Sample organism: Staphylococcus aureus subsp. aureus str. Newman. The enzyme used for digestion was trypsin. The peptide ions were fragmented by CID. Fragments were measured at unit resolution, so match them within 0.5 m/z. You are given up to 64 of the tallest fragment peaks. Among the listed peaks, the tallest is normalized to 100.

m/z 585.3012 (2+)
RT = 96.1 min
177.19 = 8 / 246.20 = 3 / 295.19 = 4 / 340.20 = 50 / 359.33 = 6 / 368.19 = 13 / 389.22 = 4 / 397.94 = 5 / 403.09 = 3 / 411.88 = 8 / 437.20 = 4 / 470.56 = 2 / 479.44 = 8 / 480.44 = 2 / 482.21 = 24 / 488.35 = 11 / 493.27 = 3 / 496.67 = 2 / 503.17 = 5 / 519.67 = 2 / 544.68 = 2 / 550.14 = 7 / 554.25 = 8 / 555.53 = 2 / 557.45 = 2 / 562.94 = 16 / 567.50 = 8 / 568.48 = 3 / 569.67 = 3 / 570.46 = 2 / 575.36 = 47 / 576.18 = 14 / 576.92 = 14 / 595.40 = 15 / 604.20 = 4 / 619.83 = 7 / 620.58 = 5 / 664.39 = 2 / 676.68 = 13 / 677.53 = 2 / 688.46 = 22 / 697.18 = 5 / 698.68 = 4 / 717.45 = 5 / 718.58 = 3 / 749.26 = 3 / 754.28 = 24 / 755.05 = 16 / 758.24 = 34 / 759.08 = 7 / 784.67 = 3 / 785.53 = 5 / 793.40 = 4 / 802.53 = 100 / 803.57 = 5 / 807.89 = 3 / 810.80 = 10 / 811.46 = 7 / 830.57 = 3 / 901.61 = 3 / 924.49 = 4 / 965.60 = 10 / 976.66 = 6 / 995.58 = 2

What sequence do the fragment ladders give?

Precursor at m/z 585.3012 and 2+, hence neutral mass 1168.588 Da.

With water plus a proton (19.018) as the starting point, the y ladder from the C-terminus reads:
y2 246.20: +227.18 = perhaps A + R, or K/Q + V, or L/I + N (order unknown)
y3 359.33: +113.13 = L/I
y4 488.35: +129.02 = E
y5 575.36: +87.01 = S
y6 688.46: +113.10 = L/I
y7 802.53: +114.07 = N
y8 965.60: +163.07 = Y
The gap from the last y ion to the whole peptide (MH+) is 204.00, which corresponds to F with the terminal +57.02

Series: b; read from: N-terminus; start: a proton (1.007):
b 368.19: +367.18 = a gap, left open
b 482.21: +114.02 = N
b 595.40: +113.19 = L/I
b 811.46: +216.06 = perhaps D + T, or E + S (order unknown)
b 924.49: +113.03 = L/I
b 995.58: +71.09 = A
Subtracting water and the last b ion from MH+: 156.00 = R

The assignment is [Carbamidomethyl]-FYNLSEIAR, and calculation gives its mass as 1168.588 Da. These steps cannot tell L from I.

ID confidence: highly likely, 85%
Annotation:
* 246.20 = y(2)
* 359.33 = y(3)
* 488.35 = y(4)
* 575.36 = y(5)
* 688.46 = y(6)
* 802.53 = y(7)
* 965.60 = y(8)
* 368.19 = b(2)
* 482.21 = b(3)
* 595.40 = b(4)
* 811.46 = b(6)
* 924.49 = b(7)
* 995.58 = b(8)
* 557.45 = y(5)-H2O
* 785.53 = y(7)-NH3
* 664.39 = b(5)-H2O
* 793.40 = b(6)-H2O
* 177.19 = a(1)
* 340.20 = a(2)
* 576.18 = y(5) M+1
* 803.57 = y(7) M+1